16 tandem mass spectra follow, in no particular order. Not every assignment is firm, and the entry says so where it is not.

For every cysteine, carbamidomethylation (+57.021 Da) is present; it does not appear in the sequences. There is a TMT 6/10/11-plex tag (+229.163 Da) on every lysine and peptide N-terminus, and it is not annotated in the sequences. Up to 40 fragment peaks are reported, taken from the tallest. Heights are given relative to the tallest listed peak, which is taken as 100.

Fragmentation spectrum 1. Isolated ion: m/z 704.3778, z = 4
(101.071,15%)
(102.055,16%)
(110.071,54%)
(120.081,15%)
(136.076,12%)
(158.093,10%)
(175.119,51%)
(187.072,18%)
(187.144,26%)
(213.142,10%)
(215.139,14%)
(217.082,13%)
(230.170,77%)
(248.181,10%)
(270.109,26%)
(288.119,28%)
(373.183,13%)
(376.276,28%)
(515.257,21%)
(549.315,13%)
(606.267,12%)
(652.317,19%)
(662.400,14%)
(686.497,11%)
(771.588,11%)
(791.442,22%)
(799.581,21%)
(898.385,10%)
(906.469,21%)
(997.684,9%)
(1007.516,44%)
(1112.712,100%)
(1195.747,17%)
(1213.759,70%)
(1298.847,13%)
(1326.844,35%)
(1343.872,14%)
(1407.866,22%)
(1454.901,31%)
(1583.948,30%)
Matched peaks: b6 (1112.712), cleaved tag (230.170), b7 (1213.759), Imm-H (110.071), y1 (175.119), b8 (1326.844), b9 (1454.901), b10 (1583.948), internal TL-CO (187.144), b3 (799.581), b7-H2O (1195.747), Imm-E (102.055), Imm-Q (101.071), internal TL (215.139), a8 (1298.847), internal TD (217.082), y5 (606.267), b2 (686.497), a3 (771.588), y1-NH3 (158.093), b5 (997.684)
Best hit: VKLPTDTLQELLDM[Oxidation]HAACER
P(correct): 99%
Modified residues: oxidation on M14
Formula: C115[13C]8H206N30[15N]2O38S2
Error: -0.0 ppm
Observed mass: 2813.482 Da

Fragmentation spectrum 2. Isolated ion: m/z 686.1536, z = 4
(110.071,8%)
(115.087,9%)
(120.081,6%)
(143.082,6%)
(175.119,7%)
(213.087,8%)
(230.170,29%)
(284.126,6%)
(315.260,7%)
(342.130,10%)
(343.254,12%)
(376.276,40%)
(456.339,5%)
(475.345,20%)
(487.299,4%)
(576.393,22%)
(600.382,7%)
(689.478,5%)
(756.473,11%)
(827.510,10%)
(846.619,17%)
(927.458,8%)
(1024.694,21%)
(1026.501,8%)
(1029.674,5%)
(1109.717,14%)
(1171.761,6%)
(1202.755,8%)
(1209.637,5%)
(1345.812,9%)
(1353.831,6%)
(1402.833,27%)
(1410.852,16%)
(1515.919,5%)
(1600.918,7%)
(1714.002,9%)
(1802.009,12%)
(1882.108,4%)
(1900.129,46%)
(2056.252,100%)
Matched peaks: cleaved tag (230.170), b9 (1402.833), b13 (1802.009), y7 (756.473), y8 (827.510), b8 (1345.812), y1 (175.119), y5 (600.382), b5 (1029.674), b10 (1515.919), y4 (487.299)
Best hit: TKVIESTQGLGNDLAGVLALQR
P(correct): 90%
Modified residues: only the fixed ones
Formula: C114[13C]8H211N31[15N]2O37
Error: +0.0 ppm
Observed mass: 2740.585 Da

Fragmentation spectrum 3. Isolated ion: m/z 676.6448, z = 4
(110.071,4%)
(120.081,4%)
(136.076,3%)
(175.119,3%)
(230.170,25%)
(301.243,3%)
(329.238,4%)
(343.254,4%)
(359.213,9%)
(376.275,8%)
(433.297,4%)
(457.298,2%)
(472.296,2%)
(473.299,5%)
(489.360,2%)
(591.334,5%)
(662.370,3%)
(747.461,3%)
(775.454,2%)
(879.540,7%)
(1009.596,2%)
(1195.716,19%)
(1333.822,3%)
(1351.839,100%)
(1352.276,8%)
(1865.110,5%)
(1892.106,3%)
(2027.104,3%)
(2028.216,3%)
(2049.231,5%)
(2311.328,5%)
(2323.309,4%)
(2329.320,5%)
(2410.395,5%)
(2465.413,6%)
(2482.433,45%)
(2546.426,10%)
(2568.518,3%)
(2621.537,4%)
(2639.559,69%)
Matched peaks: cleaved tag (230.170), parent^2+ (1352.276), y1 (376.275), b3 (591.334), y14-CH4SO (2311.328), y12-CH4SO (2049.231), y10-CH4SO (1865.110), Imm-F (120.081), b1 (329.238), a1 (301.243), b4 (662.370), a5 (747.461), b5 (775.454)
Best hit: VFDAIM[Oxidation]NFKKEETAK
P(correct): 90%
Modified residues: oxidation on M6
Formula: C112[13C]16H207N23[15N]4O33S
Error: +0.5 ppm
Observed mass: 2702.550 Da

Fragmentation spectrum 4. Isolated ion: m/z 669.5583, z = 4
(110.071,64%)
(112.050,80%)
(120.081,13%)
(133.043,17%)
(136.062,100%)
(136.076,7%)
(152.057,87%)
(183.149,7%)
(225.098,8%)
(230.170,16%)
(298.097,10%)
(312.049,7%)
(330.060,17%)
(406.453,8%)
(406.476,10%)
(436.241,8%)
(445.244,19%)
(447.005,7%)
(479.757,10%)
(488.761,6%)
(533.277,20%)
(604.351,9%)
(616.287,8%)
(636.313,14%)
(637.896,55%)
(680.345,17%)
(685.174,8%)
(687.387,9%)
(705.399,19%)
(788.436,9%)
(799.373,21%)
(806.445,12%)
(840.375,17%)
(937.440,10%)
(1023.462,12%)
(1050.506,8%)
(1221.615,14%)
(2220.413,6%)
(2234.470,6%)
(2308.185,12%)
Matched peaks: Imm-H (110.071), y6 (799.373), b3 (533.277), Imm-C(cam) (133.043), b4 (680.345), b5 (840.375), cleaved tag (230.170), y5 (636.313), Imm-F (120.081), y8 (1023.462), b6 (937.440), b7 (1050.506), y10^2+ (616.287), Imm-Y (136.076)
Best hit: TDSFCPLHCPAHSHYSICTR
P(correct): 90%
Modified residues: only the fixed ones
Formula: C111[13C]4H172N33[15N]O34S3
Error: -0.0 ppm
Observed mass: 2674.204 Da

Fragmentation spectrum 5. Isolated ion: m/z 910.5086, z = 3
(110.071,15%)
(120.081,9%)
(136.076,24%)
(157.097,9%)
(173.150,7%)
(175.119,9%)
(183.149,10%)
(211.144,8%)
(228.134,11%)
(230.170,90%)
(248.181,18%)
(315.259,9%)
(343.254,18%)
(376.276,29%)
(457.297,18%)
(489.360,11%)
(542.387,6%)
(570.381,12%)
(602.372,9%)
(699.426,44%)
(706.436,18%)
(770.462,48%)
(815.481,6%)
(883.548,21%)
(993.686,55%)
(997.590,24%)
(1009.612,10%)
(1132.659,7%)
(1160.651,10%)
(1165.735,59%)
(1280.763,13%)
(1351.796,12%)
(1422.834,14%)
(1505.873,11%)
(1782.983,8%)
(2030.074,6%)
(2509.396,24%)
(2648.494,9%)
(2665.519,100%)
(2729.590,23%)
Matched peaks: cleaved tag (230.170), y6 (1165.735), y4 (993.686), b5 (770.462), b4 (699.426), y1 (376.276), Imm-Y (136.076), b7 (997.590), b6 (883.548), b1 (343.254), b2 (457.297), y9 (1422.834), y7 (1280.763), y8 (1351.796), b3 (570.381), y2 (489.360), y10-CH4SO (1505.873), internal NL (228.134), b8 (1160.651), a1 (315.259), Imm-F (120.081), y12-CH4SO (1782.983), a8 (1132.659), a3 (542.387)
Best hit: LNLEAINYM[Oxidation]AADGDFKIK
P(correct): 99%
Modified residues: oxidation on M9
Formula: C115[13C]12H204N25[15N]3O35S
Error: -1.4 ppm
Observed mass: 2728.504 Da

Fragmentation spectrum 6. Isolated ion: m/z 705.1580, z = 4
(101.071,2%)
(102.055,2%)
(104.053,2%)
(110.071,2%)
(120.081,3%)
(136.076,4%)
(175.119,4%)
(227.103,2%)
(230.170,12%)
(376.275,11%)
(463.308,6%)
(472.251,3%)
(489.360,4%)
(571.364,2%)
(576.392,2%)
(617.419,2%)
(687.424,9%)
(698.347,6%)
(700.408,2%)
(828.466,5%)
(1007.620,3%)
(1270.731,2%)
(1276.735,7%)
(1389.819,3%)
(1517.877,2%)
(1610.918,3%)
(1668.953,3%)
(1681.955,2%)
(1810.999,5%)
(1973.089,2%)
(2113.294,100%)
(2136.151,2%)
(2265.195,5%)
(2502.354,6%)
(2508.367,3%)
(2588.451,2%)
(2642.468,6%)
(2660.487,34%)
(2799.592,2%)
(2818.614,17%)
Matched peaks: cleaved tag (230.170), b9 (1810.999), Imm-Y (136.076), y1 (175.119), y6 (1007.620), b7 (1610.918), Imm-F (120.081), Imm-E (102.055), Imm-M (104.053), b8 (1681.955), Imm-Q (101.071)
Best hit: KKYEEMNAEISQFKR
P(correct): 90%
Modified residues: only the fixed ones
Formula: C115[13C]16H213N27[15N]4O34S
Error: -0.0 ppm
Observed mass: 2816.603 Da

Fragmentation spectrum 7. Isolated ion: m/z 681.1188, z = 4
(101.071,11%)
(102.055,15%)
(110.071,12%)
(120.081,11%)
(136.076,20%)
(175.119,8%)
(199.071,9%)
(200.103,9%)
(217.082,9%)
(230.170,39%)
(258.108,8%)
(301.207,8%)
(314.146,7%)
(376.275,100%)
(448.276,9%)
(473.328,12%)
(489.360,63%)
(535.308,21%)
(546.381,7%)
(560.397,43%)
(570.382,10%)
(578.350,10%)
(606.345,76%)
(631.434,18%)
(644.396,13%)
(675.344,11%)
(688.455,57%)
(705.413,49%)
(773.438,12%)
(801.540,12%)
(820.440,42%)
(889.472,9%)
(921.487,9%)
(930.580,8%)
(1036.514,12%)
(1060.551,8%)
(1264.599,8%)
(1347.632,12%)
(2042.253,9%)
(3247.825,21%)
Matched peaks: y1 (376.275), b4 (606.345), y2 (489.360), y5 (688.455), b5 (705.413), y3 (560.397), b6 (820.440), cleaved tag (230.170), b3 (535.308), y4 (631.434), Imm-E (102.055), y6 (801.540), b12-H2O (1347.632), b8 (1036.514), Imm-F (120.081), Imm-Q (101.071), a4 (578.350), internal DT-H2O (199.071), internal AQ (200.103), b7 (921.487), b2 (448.276), internal DT (217.082), b11 (1264.599), b1 (301.207), internal QE (258.108), y7 (930.580), internal NAQ (314.146)
Best hit: AFSAVDTDGNGTINAQELGAALK
P(correct): 99%
Modified residues: only the fixed ones
Formula: C112[13C]8H195N29[15N]2O40
Error: +2.7 ppm
Observed mass: 2720.446 Da

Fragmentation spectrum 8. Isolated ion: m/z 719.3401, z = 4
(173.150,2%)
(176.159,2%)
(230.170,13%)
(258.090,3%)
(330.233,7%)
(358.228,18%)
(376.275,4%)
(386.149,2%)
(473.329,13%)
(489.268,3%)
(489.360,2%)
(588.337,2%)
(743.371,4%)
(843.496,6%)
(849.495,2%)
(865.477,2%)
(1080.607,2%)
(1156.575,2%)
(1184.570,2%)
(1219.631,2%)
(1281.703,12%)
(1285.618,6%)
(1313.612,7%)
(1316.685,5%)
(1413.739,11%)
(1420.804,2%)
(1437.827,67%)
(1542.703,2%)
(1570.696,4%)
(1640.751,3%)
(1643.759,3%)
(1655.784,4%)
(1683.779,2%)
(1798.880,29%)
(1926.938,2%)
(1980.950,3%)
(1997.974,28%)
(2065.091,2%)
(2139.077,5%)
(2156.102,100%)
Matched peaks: cleaved tag (230.170), b4^2+ (489.268)
Best hit: CDDKSVENCM[Oxidation]CVLHNLSYR
P(correct): 60%
Not ruled out: another sequence or form (40%)
Observed mass: 2873.331 Da

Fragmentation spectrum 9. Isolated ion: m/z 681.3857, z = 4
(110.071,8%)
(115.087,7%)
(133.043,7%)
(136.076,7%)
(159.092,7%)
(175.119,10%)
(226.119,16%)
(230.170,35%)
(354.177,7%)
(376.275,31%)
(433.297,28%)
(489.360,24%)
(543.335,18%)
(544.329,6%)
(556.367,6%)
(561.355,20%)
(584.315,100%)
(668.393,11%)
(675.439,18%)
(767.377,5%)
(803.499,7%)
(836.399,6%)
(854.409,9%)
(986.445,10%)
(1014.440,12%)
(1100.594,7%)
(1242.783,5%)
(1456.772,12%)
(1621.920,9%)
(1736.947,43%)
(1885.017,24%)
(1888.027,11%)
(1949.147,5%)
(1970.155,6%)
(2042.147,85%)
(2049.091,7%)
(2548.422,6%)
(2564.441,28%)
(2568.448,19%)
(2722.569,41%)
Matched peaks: b11 (1736.947), cleaved tag (230.170), y1 (376.275), y2 (433.297), y3 (561.355), b10 (1621.920), Imm-Y (136.076), b14 (2049.091), b3 (556.367), y3-NH3 (544.329), b7 (1242.783)
Best hit: VNILTDKSYEDPTNIQGK
P(correct): 90%
Modified residues: only the fixed ones
Formula: C112[13C]12H203N26[15N]3O38
Error: -0.8 ppm
Observed mass: 2721.514 Da

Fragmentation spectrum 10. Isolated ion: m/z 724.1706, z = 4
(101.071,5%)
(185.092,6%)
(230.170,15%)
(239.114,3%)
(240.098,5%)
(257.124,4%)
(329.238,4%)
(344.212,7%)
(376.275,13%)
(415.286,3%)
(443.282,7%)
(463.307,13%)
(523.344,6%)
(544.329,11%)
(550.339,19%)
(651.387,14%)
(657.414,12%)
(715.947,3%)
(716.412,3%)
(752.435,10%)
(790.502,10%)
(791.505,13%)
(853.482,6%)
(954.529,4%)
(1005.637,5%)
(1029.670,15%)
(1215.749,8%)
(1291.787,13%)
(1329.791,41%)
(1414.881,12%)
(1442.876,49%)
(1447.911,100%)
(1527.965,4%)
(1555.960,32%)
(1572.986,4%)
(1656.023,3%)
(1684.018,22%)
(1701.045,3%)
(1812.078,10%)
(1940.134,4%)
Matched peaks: b8 (1442.876), b7 (1329.791), b9 (1555.960), b10 (1684.018), y3 (550.339), cleaved tag (230.170), b5 (1029.670), y4 (651.387), y2 (463.307), y1 (376.275), a8 (1414.881), b11 (1812.078), y5 (752.435), b6 (1215.749), y6 (853.482), Imm-Q (101.071), b12 (1940.134), y7 (954.529), a9 (1527.965), internal QQ (257.124), b1 (329.238), a10 (1656.023)
Best hit: VLETKWNLLQQQTTTTSSK
P(correct): 99%
Modified residues: only the fixed ones
Formula: C120[13C]12H220N29[15N]3O39
Error: +0.1 ppm
Observed mass: 2892.653 Da

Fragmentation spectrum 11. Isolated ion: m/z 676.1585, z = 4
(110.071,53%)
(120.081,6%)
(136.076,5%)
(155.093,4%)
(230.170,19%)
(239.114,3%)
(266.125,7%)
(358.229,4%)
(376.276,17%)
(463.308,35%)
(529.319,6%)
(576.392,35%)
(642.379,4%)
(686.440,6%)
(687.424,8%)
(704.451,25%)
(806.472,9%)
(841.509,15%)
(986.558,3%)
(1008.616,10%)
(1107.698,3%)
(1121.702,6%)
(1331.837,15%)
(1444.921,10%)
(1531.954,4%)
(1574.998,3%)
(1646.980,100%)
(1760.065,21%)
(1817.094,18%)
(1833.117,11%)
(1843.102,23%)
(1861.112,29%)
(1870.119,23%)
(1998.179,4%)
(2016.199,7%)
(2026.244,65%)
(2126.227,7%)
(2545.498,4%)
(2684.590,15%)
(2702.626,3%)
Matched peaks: b14 (1646.980), Imm-H (110.071), y2 (463.308), y3 (576.392), b16 (1861.112), y4 (704.451), b16-H2O (1843.102), b15 (1760.065), cleaved tag (230.170), y1 (376.276), y5 (841.509), b11 (1331.837), a16 (1833.117), b8 (1008.616), b12 (1444.921), y16^3+ (687.424), b18 (2126.227), internal HQ (266.125), y4-H2O (686.440), b9 (1121.702), b5 (642.379), b1 (358.229), b13 (1531.954), b17 (1998.179), internal TH (239.114)
Best hit: QGGLGPIRIPLLSDLTHQISK
P(correct): 99%
Modified residues: only the fixed ones
Formula: C116[13C]8H211N31[15N]2O33
Error: -0.3 ppm
Observed mass: 2700.605 Da

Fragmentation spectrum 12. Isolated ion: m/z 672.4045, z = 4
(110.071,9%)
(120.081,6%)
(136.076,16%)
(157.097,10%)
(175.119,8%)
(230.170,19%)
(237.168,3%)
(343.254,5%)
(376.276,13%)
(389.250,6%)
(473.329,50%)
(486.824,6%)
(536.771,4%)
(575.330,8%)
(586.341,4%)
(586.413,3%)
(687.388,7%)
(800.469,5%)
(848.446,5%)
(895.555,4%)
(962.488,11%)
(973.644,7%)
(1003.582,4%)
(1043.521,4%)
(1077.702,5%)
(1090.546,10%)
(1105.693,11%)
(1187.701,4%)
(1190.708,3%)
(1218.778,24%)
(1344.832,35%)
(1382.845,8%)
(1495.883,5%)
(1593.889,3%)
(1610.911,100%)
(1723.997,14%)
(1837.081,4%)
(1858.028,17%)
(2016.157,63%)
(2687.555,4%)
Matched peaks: b12 (1610.911), y15-H2O (2016.157), y2 (473.329), b9 (1218.778), cleaved tag (230.170), Imm-Y (136.076), b13 (1723.997), y1 (376.276), b8 (1105.693), b11 (1495.883), b1 (343.254), a8 (1077.702), b14 (1837.081), b6 (895.555), y2^2+ (237.168), y3 (586.413), b12-NH3 (1593.889)
Best hit: LGRPLEPILYNDILYTLPK
P(correct): 99%
Modified residues: only the fixed ones
Formula: C122[13C]8H210N26[15N]2O32
Error: +0.5 ppm
Observed mass: 2685.589 Da

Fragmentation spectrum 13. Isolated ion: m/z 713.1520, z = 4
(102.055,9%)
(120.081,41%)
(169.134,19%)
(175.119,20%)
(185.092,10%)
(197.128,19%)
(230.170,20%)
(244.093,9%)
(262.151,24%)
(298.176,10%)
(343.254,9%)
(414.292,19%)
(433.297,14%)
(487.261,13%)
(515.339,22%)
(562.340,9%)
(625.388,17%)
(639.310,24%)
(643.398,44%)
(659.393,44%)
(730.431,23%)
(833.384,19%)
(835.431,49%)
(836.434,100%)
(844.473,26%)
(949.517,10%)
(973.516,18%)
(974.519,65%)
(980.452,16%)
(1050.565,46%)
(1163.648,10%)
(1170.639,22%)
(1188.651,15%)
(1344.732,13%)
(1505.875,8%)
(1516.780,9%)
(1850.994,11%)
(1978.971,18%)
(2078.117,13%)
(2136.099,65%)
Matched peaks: y4 (659.393), Imm-F (120.081), cleaved tag (230.170), y2 (433.297), y10 (1344.732), b15 (2078.117), b13 (1850.994), y3 (562.340), Imm-E (102.055), b10 (1505.875)
Best hit: DGFSLASQLKSEELNLPEGK
P(correct): 90%
Modified residues: only the fixed ones
Formula: C118[13C]12H212N27[15N]3O40
Error: -0.1 ppm
Observed mass: 2848.579 Da

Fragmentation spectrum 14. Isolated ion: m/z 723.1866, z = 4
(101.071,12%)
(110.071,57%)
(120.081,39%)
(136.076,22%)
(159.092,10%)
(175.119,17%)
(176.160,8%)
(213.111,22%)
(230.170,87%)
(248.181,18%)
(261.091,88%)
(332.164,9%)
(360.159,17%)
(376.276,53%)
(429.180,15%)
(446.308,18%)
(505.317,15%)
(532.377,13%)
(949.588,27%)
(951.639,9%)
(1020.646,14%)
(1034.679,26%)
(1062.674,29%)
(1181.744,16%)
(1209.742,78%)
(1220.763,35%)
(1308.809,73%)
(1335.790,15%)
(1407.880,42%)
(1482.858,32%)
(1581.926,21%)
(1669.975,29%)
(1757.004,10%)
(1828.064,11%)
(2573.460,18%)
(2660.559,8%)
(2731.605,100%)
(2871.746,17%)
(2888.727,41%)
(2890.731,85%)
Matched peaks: cleaved tag (230.170), b7 (1209.742), b8 (1308.809), y1 (376.276), b9 (1407.880), Imm-F (120.081), y7 (1220.763), y9 (1482.858), b6 (1062.674), b11 (1669.975), b5 (949.588), a6 (1034.679), y10 (1581.926), y4^2+ (446.308), a7 (1181.744), y8 (1335.790), y5 (1020.646), y12 (1828.064), b12 (1757.004)
Best hit: AFKGSIFVVFDSIESAKK
P(correct): 99%
Modified residues: only the fixed ones
Formula: C125[13C]16H225N25[15N]4O34
Error: -0.5 ppm
Observed mass: 2888.717 Da

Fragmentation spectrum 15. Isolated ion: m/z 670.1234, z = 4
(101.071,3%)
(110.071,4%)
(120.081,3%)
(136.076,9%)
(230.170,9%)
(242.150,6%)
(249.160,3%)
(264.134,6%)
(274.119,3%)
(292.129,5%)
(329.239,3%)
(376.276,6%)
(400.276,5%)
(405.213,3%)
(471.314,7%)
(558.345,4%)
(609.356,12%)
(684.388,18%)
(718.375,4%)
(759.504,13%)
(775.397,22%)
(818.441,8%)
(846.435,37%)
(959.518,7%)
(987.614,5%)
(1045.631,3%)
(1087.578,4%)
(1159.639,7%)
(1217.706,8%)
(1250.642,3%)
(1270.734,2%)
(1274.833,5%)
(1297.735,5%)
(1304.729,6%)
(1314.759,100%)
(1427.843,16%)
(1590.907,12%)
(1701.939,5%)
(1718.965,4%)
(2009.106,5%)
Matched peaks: y9 (1314.759), b7 (846.435), b6 (775.397), y10 (1427.843), y4 (759.504), y11 (1590.907), y8^2+ (609.356), cleaved tag (230.170), Imm-Y (136.076), y8 (1217.706), a7 (818.441), b8 (959.518), b3 (471.314), internal IQ (242.150), internal QY-CO (264.134), y1 (376.276), y12-NH3 (1701.939), internal QY (292.129), y9-NH3 (1297.735), y6 (987.614), b2 (400.276), b9 (1087.578), y12 (1718.965), b4 (558.345), b5 (718.375), Imm-Q (101.071), internal IQY (405.213), b1 (329.239), b10 (1250.642)
Best hit: VAASCGAIQYIPTELDQVRK
P(correct): 99%
Modified residues: only the fixed ones
Formula: C112[13C]8H199N29[15N]2O35S
Error: -1.1 ppm
Observed mass: 2676.464 Da

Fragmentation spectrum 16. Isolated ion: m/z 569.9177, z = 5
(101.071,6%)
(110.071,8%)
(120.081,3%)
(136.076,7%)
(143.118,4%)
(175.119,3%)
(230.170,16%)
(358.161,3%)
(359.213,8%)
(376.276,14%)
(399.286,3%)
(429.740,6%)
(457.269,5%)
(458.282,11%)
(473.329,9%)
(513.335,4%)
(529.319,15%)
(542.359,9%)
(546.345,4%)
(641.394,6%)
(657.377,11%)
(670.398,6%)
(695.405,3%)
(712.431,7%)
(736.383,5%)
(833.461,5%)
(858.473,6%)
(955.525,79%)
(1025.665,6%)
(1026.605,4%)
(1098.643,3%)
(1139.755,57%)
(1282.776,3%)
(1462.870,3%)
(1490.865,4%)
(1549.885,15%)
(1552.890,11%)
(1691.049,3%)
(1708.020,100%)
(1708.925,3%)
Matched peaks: cleaved tag (230.170), b3 (529.319), y1 (376.276), b2 (458.282), b4 (657.377), Imm-H (110.071), b1 (359.213), y5 (712.431), Imm-Q (101.071), y4 (641.394), y13 (1490.865), y2 (513.335), y5-NH3 (695.405), y11 (1282.776)
Best hit: EVAQQAVDADVHAVGISTLAAGHK
P(correct): 90%
Modified residues: only the fixed ones
Formula: C118[13C]8H207N33[15N]2O39
Error: +0.8 ppm
Observed mass: 2844.552 Da

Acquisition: The sample was taken from Homo sapiens. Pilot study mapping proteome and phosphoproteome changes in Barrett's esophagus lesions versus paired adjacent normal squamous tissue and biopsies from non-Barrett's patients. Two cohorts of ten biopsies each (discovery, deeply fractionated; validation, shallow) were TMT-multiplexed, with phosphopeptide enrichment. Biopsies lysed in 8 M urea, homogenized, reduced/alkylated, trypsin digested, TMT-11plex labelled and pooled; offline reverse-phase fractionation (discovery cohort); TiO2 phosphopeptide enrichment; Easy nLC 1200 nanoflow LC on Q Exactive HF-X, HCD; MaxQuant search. Digestion: trypsin. These spectra were measured on Q Exactive HF-X. Where isotope peaks gave a fragment's charge, it was converted to its singly charged m/z.